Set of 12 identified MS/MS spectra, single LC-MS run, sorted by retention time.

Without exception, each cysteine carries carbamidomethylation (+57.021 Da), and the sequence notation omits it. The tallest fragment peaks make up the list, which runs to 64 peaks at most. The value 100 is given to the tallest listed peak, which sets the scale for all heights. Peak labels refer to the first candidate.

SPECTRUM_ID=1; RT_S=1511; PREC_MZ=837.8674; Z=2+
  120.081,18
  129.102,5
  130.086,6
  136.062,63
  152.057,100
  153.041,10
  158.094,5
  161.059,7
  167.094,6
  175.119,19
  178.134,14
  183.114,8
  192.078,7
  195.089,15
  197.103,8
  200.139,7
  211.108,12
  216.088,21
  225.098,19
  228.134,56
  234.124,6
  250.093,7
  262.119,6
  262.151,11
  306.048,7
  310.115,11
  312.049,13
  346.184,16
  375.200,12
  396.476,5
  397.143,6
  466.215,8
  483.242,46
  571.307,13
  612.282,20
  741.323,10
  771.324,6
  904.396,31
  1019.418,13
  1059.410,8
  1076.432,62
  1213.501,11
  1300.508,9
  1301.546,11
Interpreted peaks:
- 175.119: y1
- 346.184: y3
- 483.242: y4
- 612.282: y5
- 741.323: y6
- 904.396: y7
- 1019.418: y8
- 1076.432: y9
- 1213.501: y10
- 1300.508: y11
- 228.134: b2
- 375.200: b3
- 158.094: y1-17
- 466.215: y4-17
- 1059.410: y9-17
- 211.108: b2-17
- 200.139: a2
- 167.094: HG-28 internal
- 195.089: HG internal
- 197.103: SH-28 internal
- 225.098: SH internal
- 234.124: NF-28 internal
- 262.119: NF internal
- 310.115: HGD internal
- 397.143: SHGD internal
- 120.081: imm(F)
Best candidate: LNFSHGDYEEHGNR 99%
Taxon: Proteus mirabilis | Stretches of unproven order: L1-N2, G12-N13

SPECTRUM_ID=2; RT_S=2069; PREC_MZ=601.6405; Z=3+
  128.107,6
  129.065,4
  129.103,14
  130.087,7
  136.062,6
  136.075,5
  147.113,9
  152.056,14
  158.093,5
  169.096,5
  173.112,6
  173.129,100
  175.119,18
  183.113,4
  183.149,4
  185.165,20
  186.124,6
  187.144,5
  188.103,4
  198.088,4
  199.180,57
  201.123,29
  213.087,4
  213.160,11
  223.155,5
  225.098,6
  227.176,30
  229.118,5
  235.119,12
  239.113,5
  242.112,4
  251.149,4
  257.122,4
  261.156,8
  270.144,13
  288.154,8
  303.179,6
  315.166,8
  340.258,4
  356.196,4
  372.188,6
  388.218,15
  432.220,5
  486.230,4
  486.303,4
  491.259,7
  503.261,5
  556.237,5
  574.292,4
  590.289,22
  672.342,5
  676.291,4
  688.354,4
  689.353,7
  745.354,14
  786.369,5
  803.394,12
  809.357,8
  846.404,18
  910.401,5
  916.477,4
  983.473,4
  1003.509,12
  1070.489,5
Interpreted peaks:
- 175.119: y1
- 491.259: y5
- 809.357: y8
- 910.401: y9
- 227.176: b2
- 340.258: b3
- 158.093: y1-17
- 574.292: y6-64
- 745.354: y8-64
- 846.404: y9-64
- 199.180: a2
Best candidate: IILVETSHTGNM[Oxidation]GSTAR 90%
Taxon: Proteus mirabilis | Stretches of unproven order: V4-H8, G10-M12, G13-A16

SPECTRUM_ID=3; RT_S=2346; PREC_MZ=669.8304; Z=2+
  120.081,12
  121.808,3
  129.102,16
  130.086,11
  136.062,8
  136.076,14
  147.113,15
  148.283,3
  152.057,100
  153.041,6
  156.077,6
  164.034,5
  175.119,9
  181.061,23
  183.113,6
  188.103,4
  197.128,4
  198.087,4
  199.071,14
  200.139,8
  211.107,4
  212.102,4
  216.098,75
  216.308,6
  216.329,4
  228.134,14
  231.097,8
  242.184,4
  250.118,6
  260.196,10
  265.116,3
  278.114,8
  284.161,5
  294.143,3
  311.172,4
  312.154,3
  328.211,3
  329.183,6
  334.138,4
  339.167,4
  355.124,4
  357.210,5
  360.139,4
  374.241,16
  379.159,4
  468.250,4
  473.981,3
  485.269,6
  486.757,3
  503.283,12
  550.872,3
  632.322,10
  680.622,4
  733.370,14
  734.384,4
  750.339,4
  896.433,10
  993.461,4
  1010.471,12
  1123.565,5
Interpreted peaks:
- 147.113: y1
- 260.196: y2
- 374.241: y3
- 503.283: y4
- 632.322: y5
- 733.370: y6
- 896.433: y7
- 1010.471: y8
- 1123.565: y9
- 216.098: b2
- 329.183: b3
- 129.102: y1-18
- 130.086: y1-17
- 242.184: y2-18
- 357.210: y3-17
- 485.269: y4-18
- 993.461: y8-17
- 198.087: b2-18
- 199.071: b2-17
- 311.172: b3-18
- 312.154: b3-17
- 188.103: a2
- 200.139: LN-28 internal
- 228.134: LN internal
- 231.097: TE internal
- 250.118: NY-28 internal
- 278.114: NY internal
- 360.139: TEE internal
- 379.159: NYT internal
- 136.076: imm(Y)
Best candidate: SQLNYTEENLK 99%
Taxon: Proteus mirabilis | Stretches of unproven order: S1-Q2

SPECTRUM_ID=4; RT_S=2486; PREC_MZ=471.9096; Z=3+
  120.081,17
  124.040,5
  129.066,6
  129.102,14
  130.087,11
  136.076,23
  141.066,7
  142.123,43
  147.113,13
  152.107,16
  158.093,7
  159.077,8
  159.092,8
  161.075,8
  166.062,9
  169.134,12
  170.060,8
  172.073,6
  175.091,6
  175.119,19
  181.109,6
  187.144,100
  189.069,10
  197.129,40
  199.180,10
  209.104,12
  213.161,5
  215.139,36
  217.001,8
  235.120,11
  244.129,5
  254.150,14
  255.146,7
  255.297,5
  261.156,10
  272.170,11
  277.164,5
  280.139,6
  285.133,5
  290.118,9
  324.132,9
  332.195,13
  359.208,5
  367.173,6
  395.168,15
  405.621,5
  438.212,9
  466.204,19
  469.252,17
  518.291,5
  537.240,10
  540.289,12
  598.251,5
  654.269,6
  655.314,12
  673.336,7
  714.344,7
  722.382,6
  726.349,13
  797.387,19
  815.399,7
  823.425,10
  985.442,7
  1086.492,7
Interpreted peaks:
- 147.113: y1
- 261.156: y2
- 332.195: y3
- 469.252: y4
- 540.289: y5
- 655.314: y6
- 726.349: y7
- 797.387: y8
- 985.442: y10
- 1086.492: y11
- 215.139: b2
- 129.102: y1-18
- 130.087: y1-17
- 244.129: y2-17
- 197.129: b2-18
- 187.144: a2
- 280.139: AHA internal
- 290.118: TGM internal
- 324.132: DAH internal
- 395.168: ADAH internal
Best candidate: ITLTGMAADAHANK 99%
Taxon: Proteus mirabilis | Stretches of unproven order: I1-T2, G5-M6

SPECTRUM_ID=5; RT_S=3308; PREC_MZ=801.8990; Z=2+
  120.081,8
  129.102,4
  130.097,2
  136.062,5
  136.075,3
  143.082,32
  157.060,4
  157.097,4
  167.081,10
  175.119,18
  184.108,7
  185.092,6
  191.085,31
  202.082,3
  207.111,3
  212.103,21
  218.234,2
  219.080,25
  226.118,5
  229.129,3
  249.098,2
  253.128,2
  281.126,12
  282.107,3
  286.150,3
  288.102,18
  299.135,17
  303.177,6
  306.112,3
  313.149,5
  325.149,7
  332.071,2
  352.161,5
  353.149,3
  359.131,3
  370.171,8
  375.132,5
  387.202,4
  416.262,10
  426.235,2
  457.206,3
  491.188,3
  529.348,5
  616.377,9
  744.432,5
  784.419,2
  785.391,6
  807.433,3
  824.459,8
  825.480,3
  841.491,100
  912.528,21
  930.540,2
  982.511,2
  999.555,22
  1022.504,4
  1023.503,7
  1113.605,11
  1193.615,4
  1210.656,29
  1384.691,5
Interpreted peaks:
- 175.119: y1
- 303.177: y2
- 416.262: y3
- 529.348: y4
- 616.377: y5
- 744.432: y6
- 841.491: y7
- 912.528: y8
- 999.555: y9
- 1113.605: y10
- 1210.656: y11
- 219.080: b2
- 306.112: b3
- 286.150: y2-17
- 824.459: y7-17
- 1193.615: y11-17
- 288.102: b3-18
- 375.132: b4-18
- 191.085: a2
- 157.097: SP-28 internal
- 167.081: SP-18 internal
- 184.108: PN-28 internal
- 185.092: SP internal
- 202.082: NS internal
- 212.103: PN internal
- 226.118: PQ internal
- 281.126: SPN-18 internal
- 299.135: SPN internal
- 313.149: PQS internal
- 370.171: PNSA internal
- 426.235: PQSL internal
Best candidate: SMSSPNSAPQSLLQR 99%
Taxon: Proteus mirabilis | Stretches of unproven order: S1-M2

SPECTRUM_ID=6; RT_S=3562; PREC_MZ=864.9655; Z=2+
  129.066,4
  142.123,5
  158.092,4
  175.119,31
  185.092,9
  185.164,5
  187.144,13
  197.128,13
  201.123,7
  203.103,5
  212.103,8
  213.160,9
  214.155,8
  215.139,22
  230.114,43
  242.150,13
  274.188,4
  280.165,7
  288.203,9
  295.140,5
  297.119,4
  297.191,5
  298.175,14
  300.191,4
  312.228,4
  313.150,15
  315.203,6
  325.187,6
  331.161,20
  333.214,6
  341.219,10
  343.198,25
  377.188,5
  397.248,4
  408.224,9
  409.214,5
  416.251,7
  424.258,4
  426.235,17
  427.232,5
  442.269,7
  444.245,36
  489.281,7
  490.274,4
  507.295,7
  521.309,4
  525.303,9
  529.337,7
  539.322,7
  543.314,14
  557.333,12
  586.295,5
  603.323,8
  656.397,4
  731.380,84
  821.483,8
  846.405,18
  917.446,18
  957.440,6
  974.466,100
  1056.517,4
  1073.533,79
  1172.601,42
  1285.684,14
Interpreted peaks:
- 175.119: y1
- 274.188: y2
- 489.281: y4
- 603.323: y5
- 731.380: y7
- 846.405: y8
- 917.446: y9
- 974.466: y10
- 1073.533: y11
- 1172.601: y12
- 1285.684: y13
- 215.139: b2
- 444.245: b4
- 557.333: b5
- 656.397: b6
- 158.092: y1-17
- 586.295: y5-17
- 957.440: y10-17
- 1056.517: y11-17
- 197.128: b2-18
- 298.175: b3-18
- 426.235: b4-18
- 539.322: b5-18
- 187.144: a2
- 416.251: a4
- 529.337: a5
- 129.066: GA internal
- 185.092: TT-18 internal
- 185.164: LV-28 internal
- 203.103: TT internal
- 212.103: TQ-18 internal
- 213.160: LV internal
- 214.155: QL-28 internal
- 230.114: TQ internal
- 242.150: QL internal
- 312.228: LVV internal
- 313.150: TTQ-18 internal
- 325.187: TQL-18 internal
- 331.161: TTQ internal
- 341.219: QLV internal
- 343.198: TQL internal
- 442.269: TQLV internal
Best candidate: ITTQLVVGADGANSQVR 99%
Taxon: Proteus mirabilis | Stretches of unproven order: I1-T2, T3-Q4, G11-A12, S14-Q15

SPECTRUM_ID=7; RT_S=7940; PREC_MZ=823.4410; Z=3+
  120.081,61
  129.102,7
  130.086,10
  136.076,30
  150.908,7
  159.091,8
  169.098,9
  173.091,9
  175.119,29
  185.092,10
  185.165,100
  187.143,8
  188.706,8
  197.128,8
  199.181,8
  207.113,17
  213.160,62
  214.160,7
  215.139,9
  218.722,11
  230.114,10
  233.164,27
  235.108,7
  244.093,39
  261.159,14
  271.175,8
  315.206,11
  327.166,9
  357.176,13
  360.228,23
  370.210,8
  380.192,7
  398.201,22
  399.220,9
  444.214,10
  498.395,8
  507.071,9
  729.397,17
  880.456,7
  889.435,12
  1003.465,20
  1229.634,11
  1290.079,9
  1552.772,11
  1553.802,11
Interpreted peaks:
- 175.119: y1
- 729.397: y7
- 889.435: y8
- 1003.465: y9
- 1229.634: y11
- 1552.772: y14
- 213.160: b2
- 360.228: b3
- 271.175: y2-17
- 185.165: a2
- 173.091: TA internal
- 187.143: LT-28 internal
- 197.128: LT-18 internal
- 215.139: LT internal
- 233.164: IF-28 internal
- 261.159: IF internal
- 120.081: imm(F)
Best candidate: VIFLTADRPPELINCGANQAIR 90%
Taxon: Proteus mirabilis | Stretches of unproven order: V1-I2, L4-R8, P9-E11, G16-I21

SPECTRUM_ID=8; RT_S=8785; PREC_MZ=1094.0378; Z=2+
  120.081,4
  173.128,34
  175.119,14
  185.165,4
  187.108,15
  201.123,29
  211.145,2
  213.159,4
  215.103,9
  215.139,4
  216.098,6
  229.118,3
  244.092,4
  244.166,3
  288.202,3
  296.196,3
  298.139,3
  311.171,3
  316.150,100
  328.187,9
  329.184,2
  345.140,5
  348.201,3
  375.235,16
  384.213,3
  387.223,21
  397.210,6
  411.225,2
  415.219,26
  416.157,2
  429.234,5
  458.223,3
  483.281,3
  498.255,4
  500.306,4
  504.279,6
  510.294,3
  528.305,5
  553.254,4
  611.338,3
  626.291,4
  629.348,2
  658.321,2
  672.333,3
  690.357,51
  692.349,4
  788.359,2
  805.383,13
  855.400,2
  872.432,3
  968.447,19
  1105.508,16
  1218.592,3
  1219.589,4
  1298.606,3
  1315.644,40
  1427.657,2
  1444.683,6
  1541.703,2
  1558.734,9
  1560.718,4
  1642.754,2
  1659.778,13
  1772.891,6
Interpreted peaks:
- 175.119: y1
- 288.202: y2
- 375.235: y3
- 504.279: y4
- 690.357: y5
- 805.383: y6
- 968.447: y7
- 1105.508: y8
- 1218.592: y9
- 1315.644: y10
- 658.321: y10(2+)
- 1444.683: y11
- 1558.734: y12
- 1659.778: y13
- 201.123: b2
- 316.150: b3
- 415.219: b4
- 528.305: b5
- 629.348: b6
- 872.432: b8
- 788.359: y6-17
- 1298.606: y10-17
- 1427.657: y11-17
- 1541.703: y12-17
- 1642.754: y13-17
- 298.139: b3-18
- 397.210: b4-18
- 510.294: b5-18
- 611.338: b6-18
- 173.128: a2
- 387.223: a4
- 500.306: a5
- 185.165: VL-28 internal
- 187.108: DV-28 internal
- 211.145: PL internal
- 213.159: VL internal
- 215.103: DV internal
- 215.139: LT internal
- 216.098: TN internal
- 229.118: LD internal
- 244.092: NE internal
- 311.171: LTN-18 internal
- 328.187: LDV internal
- 329.184: LTN internal
- 345.140: TNE internal
- 348.201: PLH internal
- 416.157: HYD internal
- 429.234: DVLT internal
- 458.223: LTNE internal
- 626.291: PLHYD internal
- 1219.589: y9 M+1
Best candidate: SLDVLTNEPLHYDWESLR 99%
Taxon: Proteus mirabilis | Stretches of unproven order: S1-L2

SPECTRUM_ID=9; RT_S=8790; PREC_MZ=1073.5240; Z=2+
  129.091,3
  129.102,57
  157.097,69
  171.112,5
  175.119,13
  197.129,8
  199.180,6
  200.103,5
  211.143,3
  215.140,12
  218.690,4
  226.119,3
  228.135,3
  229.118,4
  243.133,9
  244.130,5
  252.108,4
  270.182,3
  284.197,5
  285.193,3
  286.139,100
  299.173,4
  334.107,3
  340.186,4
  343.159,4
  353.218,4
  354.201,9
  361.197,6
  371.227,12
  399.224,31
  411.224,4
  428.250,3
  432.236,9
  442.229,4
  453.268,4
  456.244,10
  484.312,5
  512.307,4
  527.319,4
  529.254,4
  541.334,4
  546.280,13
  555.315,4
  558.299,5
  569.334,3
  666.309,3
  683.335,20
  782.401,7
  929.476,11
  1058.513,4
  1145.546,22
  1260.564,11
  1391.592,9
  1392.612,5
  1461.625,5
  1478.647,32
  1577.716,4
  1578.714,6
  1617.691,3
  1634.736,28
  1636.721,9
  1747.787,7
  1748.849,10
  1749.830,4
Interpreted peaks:
- 175.119: y1
- 361.197: y2
- 432.236: y3
- 546.280: y4
- 683.335: y5
- 782.401: y6
- 929.476: y7
- 1058.513: y8
- 1145.546: y9
- 1260.564: y10
- 1478.647: y12
- 1577.716: y13
- 1634.736: y14
- 157.097: b2
- 286.139: b3
- 399.224: b4
- 512.307: b5
- 569.334: b6
- 529.254: y4-17
- 666.309: y5-17
- 1461.625: y12-17
- 1617.691: y14-17
- 129.102: a2
- 371.227: a4
- 484.312: a5
- 541.334: a6
- 171.112: IG internal
- 215.140: EI-28 internal
- 226.119: GVS-18 internal
- 229.118: VE internal
- 243.133: EI internal
- 244.130: GVS internal
- 252.108: HN internal
- 270.182: IGV internal
- 284.197: IIG internal
- 334.107: SMD internal
- 1578.714: y13 M+1
Best candidate: GVEIIGVSMDSEFVHNAWR 99%
Taxon: Proteus mirabilis | Stretches of unproven order: G1-V2, S8-M9

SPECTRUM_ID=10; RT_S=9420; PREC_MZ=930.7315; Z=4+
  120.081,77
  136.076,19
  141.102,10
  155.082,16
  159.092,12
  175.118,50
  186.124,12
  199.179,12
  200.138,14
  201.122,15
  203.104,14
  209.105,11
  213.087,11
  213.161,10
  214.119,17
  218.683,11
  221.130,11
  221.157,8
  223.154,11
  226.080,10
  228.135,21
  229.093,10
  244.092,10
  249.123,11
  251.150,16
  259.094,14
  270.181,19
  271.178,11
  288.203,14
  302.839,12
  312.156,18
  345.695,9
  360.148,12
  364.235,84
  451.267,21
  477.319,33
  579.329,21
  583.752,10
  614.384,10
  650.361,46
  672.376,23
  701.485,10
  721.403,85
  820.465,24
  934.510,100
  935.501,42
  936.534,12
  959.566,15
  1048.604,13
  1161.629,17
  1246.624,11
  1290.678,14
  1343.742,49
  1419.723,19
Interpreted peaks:
- 175.118: y1
- 288.203: y2
- 451.267: y3
- 579.329: y4
- 650.361: y5
- 721.403: y6
- 820.465: y7
- 934.510: y8
- 1161.629: y10
- 1290.678: y11
- 1419.723: y12
- 364.235: b3
- 477.319: b4
- 614.384: b5
- 271.178: y2-17
- 199.179: a2
- 155.082: PG internal
- 186.124: NV-28 internal
- 200.138: IN-28 internal
- 201.122: SI internal
- 214.119: NV internal
- 221.130: FT-28 internal
- 223.154: LH-28 internal
- 226.080: EN-18 internal
- 228.135: IN internal
- 229.093: NN internal
- 244.092: EN internal
- 249.123: FT internal
- 251.150: LH internal
- 259.094: EE internal
- 120.081: imm(F)
- 136.076: imm(Y)
Best candidate: LLHIHENRPGIMNSINNVFTEENINVAAQYLR 90%
Taxon: Proteus mirabilis | Stretches of unproven order: L1-H3, E6-T20, N23-I24

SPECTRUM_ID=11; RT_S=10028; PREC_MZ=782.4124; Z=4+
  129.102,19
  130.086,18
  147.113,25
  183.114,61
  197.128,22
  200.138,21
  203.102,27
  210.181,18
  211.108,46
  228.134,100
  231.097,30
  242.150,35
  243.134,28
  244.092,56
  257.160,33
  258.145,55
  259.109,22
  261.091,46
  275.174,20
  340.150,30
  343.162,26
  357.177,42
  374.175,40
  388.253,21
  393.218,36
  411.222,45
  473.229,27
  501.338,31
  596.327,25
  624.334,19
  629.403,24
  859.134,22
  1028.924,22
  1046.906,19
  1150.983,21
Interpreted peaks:
- 147.113: y1
- 275.174: y2
- 388.253: y3
- 501.338: y4
- 629.403: y5
- 228.134: b2
- 357.177: b3
- 129.102: y1-18
- 130.086: y1-17
- 257.160: y2-18
- 258.145: y2-17
- 211.108: b2-17
- 340.150: b3-17
- 200.138: a2
- 343.162: NEV internal
- 374.175: MEL internal
Best candidate: LNEVMELLHPVWEEHSDLNLVQLLQK 90%
Taxon: Proteus mirabilis | Stretches of unproven order: L1-N2, V4-V21

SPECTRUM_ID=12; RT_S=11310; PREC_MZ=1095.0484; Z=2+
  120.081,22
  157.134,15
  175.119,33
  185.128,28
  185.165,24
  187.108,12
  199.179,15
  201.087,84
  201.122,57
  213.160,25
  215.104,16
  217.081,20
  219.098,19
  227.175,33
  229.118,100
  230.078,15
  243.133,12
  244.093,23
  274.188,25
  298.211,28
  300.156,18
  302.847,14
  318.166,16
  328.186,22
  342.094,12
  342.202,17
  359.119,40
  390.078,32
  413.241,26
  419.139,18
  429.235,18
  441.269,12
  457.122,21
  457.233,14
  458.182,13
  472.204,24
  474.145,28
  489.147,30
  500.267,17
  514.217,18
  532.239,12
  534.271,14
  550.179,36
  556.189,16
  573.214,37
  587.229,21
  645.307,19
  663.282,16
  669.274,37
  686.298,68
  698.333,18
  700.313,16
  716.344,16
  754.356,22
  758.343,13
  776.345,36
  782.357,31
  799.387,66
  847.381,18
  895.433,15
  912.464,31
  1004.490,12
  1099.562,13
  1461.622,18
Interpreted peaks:
- 219.098: y2
- 318.166: y3
- 229.118: b2
- 472.204: b4
- 587.229: b5
- 686.298: b6
- 799.387: b7
- 912.464: b8
- 201.087: y2-18
- 300.156: y3-18
- 413.241: y4-18
- 669.274: b6-17
- 782.357: b7-17
- 895.433: b8-17
- 201.122: a2
- 298.211: ILA internal
- 328.186: DVL internal
- 342.202: DIL internal
- 359.119: DNE internal
- 419.139: SESD internal
- 429.235: SDIL internal
- 441.269: DVLI internal
- 474.145: DNED internal
Best candidate: IDNEDVLIMSESDILAIVEA 90%
Taxon: Proteus mirabilis | Stretches of unproven order: I1-D2, N3-E4, M9-I17, E19-A20

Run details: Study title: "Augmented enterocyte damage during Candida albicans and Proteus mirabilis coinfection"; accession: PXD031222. Organisms in this study: Candida albicans and Proteus mirabilis HI4320. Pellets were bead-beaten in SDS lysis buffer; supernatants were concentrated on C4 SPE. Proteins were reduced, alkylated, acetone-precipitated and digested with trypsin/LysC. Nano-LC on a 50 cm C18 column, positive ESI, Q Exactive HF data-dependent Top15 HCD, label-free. The sample: strain: HI4320; medium: KBM cell culture medium; treatment: none (unconditioned medium); time: 5 h. Protein cleavage by trypsin. Instrument = Q Exactive HF.